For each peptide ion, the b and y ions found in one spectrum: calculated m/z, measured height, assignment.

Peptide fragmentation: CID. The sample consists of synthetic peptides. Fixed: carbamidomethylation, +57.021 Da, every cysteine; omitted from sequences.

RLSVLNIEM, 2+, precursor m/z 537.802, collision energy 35
228.650 (2) b4++;
270.192 (2) b2;
279.101 (30) y2;
342.214 (2) b6++;
357.224 (7) b3;
392.185 (12) y3;
398.756 (39) b7++;
456.293 (13) b4;
463.277 (94) b8++;
506.228 (26) y4;
569.377 (21) b5;
619.312 (7) y5;
683.420 (31) b6;
718.380 (2) y6;
796.504 (100) b7;
805.412 (2) y7;
925.547 (86) b8

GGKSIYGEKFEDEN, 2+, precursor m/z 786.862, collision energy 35
243.145 (6) b3;
262.103 (3) y2;
330.177 (9) b4;
377.130 (6) y3;
443.261 (33) b5;
484.204 (4) y8++;
506.173 (3) y4;
534.280 (10) b10++;
598.801 (10) b11++;
606.325 (49) b6;
622.278 (9) y10++;
653.241 (23) y5;
656.314 (100) b12++;
663.346 (14) b7;
665.794 (9) y11++;
720.836 (85) b13++;
729.841 (54) y12++;
758.352 (12) y13++;
792.389 (13) b8;
910.379 (10) y7;
920.484 (32) b9;
967.400 (80) y8;
1067.552 (20) b10;
1130.464 (77) y9;
1196.595 (33) b11;
1243.548 (19) y10;
1311.622 (32) b12;
1330.580 (26) y11;
1440.664 (1) b13

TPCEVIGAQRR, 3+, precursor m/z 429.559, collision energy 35
199.108 (5) b2;
294.172 (3) y5++;
350.714 (5) y6++;
400.248 (16) y7++;
464.770 (16) y8++;
544.785 (100) y9++;
593.311 (37) y10++

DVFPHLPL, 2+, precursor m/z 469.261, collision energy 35
215.103 (37) b2;
229.155 (4) y2;
342.239 (2) y3;
362.171 (39) b3;
403.713 (4) b7++;
479.298 (2) y4;
576.350 (39) y5;
709.367 (5) b6;
723.419 (100) y6